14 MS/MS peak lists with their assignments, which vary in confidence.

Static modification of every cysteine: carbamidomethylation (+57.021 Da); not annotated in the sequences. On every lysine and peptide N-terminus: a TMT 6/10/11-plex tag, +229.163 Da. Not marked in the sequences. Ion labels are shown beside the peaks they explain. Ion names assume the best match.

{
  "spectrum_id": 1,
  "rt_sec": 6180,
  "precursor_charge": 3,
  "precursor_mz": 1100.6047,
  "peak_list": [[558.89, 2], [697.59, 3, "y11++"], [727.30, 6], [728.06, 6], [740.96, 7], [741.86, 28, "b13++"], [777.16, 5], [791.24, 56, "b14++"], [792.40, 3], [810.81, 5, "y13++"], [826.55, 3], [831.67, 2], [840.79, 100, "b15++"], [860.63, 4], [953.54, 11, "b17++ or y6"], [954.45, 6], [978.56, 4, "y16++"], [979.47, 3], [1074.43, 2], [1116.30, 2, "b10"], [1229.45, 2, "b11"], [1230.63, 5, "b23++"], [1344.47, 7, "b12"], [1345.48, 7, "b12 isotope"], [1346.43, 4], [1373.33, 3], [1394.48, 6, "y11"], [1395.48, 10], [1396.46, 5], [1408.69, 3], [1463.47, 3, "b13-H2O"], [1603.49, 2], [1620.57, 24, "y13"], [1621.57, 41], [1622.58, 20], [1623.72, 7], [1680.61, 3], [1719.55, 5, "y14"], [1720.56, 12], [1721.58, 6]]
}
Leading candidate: AALAGGTTMIIDHVVPEPGSSLLTSFEK
Posterior probability: 0.90

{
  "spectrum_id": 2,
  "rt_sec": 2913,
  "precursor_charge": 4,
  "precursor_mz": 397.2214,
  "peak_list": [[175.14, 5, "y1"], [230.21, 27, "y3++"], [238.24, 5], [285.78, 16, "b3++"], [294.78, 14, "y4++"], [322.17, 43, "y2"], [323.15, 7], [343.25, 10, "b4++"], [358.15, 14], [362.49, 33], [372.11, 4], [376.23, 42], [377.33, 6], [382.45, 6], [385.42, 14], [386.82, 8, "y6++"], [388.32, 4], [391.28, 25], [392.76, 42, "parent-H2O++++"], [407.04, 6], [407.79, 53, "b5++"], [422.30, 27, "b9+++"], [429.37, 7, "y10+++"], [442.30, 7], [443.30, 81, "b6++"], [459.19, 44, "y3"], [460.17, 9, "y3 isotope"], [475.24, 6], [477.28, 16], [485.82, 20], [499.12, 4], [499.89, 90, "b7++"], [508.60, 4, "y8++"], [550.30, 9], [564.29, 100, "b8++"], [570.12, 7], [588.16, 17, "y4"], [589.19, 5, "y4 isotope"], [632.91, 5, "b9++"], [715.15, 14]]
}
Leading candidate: AIRDEAIEHFR
Posterior probability: 0.99

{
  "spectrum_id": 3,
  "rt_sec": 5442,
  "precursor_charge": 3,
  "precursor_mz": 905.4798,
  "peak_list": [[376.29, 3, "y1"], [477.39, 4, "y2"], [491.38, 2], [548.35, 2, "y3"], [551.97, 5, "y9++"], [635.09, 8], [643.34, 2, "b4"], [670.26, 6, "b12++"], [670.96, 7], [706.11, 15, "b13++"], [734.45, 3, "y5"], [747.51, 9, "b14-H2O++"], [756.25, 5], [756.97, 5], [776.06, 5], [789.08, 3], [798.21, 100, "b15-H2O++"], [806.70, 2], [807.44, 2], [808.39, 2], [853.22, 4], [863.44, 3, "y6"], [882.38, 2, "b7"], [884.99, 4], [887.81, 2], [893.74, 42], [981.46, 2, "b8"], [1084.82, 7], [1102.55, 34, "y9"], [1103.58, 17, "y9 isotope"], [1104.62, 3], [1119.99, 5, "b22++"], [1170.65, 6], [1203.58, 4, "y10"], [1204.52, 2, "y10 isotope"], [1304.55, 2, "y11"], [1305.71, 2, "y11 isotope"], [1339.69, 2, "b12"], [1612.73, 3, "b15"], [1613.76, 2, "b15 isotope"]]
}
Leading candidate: QADVPAAVTDAAATTPAAEDAATK
Posterior probability: 0.99

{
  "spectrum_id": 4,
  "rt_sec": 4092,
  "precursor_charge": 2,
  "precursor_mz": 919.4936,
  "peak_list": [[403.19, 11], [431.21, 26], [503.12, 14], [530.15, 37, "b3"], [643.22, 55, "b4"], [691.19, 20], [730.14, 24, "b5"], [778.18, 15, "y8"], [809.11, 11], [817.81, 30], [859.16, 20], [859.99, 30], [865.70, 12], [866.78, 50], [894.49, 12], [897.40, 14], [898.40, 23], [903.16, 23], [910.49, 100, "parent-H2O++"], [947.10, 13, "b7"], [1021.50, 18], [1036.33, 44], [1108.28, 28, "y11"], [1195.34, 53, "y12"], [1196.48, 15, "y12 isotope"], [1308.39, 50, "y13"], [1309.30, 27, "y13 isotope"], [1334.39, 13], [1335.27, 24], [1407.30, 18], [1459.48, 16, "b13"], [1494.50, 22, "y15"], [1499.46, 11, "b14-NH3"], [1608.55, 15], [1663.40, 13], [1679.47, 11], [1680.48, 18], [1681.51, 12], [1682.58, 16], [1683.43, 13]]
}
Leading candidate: NSVISGCITGGAIGFR
Posterior probability: 0.99

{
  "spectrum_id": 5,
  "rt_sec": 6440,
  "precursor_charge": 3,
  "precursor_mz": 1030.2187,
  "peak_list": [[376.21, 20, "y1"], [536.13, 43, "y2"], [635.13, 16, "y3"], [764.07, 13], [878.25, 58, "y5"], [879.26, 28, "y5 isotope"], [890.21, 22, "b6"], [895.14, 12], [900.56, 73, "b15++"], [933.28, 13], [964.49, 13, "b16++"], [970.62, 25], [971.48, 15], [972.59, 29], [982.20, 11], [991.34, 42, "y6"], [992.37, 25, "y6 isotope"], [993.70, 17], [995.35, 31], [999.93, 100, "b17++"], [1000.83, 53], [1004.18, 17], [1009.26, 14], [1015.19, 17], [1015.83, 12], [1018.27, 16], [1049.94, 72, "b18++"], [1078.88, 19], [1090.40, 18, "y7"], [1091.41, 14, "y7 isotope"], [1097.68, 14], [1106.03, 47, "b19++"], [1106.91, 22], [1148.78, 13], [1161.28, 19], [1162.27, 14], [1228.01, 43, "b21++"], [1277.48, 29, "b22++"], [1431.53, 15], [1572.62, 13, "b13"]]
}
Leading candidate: IATLDM[Oxidation]PSDQIAANLQAVINEVCK
Posterior probability: 0.90

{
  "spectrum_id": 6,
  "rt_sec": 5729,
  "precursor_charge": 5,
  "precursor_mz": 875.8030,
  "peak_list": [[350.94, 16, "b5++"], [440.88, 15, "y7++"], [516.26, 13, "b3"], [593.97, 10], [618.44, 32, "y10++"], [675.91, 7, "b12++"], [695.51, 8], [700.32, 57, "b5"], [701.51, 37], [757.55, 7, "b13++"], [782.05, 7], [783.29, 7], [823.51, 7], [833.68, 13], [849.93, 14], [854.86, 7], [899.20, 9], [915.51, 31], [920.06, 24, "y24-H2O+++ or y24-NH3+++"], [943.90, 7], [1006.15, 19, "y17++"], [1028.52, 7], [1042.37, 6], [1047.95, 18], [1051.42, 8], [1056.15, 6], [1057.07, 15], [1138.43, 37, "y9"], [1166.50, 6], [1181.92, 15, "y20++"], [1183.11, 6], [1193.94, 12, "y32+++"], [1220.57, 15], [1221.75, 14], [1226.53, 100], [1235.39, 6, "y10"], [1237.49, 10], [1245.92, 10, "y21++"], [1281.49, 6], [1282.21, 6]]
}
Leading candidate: ASQPSPPAQEAGYSTLAQSYTPDHPSELPEEPSS[Phospho]PQER
Posterior probability: 0.75
Close rivals: ASQPSPPAQEAGYSTLAQSYTPDHPSELPEEPS[Phospho]SPQER 0.15
Positional isomers that this scan does not fully resolve.

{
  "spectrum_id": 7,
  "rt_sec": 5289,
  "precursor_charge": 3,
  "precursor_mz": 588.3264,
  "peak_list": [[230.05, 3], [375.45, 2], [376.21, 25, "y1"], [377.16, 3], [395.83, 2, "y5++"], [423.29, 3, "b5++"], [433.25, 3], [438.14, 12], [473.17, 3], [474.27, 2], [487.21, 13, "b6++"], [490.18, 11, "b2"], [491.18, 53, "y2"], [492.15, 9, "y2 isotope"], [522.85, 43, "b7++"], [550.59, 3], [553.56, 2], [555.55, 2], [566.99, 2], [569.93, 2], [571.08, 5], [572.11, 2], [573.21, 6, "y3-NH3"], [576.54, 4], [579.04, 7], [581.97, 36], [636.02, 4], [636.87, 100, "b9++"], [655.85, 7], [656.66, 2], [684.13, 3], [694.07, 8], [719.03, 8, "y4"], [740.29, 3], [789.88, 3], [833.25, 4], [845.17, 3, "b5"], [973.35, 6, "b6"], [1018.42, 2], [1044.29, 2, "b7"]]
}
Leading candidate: FLPEEQAEVDK
Posterior probability: 0.99

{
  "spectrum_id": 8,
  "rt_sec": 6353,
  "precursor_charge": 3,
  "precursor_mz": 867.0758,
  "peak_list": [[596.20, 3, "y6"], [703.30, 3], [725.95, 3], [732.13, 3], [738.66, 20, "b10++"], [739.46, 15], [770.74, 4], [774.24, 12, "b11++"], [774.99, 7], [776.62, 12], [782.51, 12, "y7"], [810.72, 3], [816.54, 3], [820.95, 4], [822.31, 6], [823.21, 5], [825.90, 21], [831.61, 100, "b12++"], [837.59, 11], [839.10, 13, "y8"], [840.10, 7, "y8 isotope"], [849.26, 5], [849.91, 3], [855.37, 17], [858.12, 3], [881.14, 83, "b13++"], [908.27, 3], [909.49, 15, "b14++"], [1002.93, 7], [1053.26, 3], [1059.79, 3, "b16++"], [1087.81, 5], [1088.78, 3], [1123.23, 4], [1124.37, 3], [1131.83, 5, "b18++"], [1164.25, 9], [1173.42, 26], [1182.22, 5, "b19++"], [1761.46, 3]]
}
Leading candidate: VYINYYDMNAANVGWNGSTFA
Posterior probability: 0.60
Close rivals: something unlisted 0.40

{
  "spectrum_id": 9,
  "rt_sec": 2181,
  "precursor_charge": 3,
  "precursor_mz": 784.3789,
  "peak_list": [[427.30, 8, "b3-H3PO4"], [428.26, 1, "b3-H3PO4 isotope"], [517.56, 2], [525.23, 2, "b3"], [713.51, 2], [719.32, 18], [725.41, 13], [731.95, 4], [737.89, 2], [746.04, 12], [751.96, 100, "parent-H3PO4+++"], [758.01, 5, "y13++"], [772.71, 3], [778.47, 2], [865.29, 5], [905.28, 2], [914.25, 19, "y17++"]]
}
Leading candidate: GGT[Phospho]PAGSTRGS[Phospho]PTRPNPPVR
Posterior probability: 0.40
Close rivals: GGT[Phospho]PAGS[Phospho]TRGSPTRPNPPVR 0.05; something unlisted 0.55
Positional isomers that this scan does not fully resolve.

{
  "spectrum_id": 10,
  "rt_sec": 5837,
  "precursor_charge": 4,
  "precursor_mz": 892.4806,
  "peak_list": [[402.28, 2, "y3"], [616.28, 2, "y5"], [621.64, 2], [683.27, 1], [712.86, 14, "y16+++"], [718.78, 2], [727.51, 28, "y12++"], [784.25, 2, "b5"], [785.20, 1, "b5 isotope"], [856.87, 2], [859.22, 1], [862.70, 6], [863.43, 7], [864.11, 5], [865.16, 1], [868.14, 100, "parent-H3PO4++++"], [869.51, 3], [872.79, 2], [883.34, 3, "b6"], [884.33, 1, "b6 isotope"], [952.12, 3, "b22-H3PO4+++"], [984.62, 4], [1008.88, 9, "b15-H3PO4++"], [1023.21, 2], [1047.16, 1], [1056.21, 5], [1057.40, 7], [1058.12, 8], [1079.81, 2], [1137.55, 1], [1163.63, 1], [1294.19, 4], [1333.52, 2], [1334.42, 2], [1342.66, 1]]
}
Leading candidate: TPLENVPGNLS[Phospho]PIKDPDRLLQDVDINR
Posterior probability: 0.90

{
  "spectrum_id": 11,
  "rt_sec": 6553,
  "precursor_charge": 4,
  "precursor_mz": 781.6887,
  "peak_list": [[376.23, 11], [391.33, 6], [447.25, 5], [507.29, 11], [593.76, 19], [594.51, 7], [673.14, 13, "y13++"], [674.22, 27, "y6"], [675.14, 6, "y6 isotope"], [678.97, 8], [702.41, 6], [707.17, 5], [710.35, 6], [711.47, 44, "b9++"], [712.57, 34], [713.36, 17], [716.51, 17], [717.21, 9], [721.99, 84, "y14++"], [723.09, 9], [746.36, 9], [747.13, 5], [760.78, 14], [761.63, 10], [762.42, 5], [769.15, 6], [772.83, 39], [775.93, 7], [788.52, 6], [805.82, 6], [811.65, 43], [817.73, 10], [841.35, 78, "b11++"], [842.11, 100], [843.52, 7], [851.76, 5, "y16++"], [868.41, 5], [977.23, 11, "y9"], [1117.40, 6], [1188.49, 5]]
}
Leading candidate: KPLLPSLTLPYPPTGLDTSPGESER
Posterior probability: 0.90

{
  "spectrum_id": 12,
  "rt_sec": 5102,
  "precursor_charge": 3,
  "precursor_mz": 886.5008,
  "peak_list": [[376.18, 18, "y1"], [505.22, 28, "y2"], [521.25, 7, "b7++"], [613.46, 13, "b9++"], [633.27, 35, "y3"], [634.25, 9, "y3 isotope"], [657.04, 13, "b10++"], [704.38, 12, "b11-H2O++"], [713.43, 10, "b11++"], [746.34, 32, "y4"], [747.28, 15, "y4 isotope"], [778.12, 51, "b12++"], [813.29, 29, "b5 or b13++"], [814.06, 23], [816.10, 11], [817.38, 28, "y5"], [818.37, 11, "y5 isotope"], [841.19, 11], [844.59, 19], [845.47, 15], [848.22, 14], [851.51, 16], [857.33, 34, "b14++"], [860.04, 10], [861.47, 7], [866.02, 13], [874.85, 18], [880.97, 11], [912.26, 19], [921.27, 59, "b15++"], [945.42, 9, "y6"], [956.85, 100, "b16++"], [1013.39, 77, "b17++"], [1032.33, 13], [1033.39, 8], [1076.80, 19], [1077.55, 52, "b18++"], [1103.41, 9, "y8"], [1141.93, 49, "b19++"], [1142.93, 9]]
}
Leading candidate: RLEGQVEALSLEASQALQEK
Posterior probability: 0.99

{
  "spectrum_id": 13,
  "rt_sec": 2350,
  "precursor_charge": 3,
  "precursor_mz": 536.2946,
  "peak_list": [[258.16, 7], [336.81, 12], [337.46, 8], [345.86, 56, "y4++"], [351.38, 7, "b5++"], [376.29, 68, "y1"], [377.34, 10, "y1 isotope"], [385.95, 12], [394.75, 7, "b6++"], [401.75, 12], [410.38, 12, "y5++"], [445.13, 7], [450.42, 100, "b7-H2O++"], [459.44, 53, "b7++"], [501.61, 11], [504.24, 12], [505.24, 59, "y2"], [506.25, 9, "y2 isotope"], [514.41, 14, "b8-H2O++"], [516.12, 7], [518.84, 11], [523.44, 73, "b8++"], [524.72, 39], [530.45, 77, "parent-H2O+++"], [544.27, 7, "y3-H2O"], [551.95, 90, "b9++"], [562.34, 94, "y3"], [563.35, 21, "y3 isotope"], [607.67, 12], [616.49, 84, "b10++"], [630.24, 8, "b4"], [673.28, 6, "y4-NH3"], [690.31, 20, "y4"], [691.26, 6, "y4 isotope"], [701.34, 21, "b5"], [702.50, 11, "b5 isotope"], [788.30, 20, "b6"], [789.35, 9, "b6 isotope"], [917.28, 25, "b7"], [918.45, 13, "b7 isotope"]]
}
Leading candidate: AVTEASEQGEK
Posterior probability: 0.99

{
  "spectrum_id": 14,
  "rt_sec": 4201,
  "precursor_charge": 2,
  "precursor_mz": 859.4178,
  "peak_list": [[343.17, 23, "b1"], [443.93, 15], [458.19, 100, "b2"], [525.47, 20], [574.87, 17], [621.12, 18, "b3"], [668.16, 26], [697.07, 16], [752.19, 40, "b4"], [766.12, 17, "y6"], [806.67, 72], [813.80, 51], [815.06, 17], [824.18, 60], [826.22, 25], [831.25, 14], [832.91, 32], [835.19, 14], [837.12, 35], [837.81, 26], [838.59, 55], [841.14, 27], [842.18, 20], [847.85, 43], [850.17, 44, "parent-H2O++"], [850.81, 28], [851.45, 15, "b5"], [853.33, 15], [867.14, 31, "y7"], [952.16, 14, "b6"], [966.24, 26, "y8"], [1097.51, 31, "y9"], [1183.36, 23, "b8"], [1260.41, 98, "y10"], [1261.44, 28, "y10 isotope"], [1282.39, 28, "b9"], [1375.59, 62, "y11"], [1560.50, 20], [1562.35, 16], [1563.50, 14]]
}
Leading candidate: LDYMVTCAVCTR
Posterior probability: 0.99

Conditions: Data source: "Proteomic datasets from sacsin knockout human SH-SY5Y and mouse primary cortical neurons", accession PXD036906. The sample was taken from Mus musculus. Protease used: trypsin. Fragmentation | CID. Fragment tolerance: 0.5 m/z.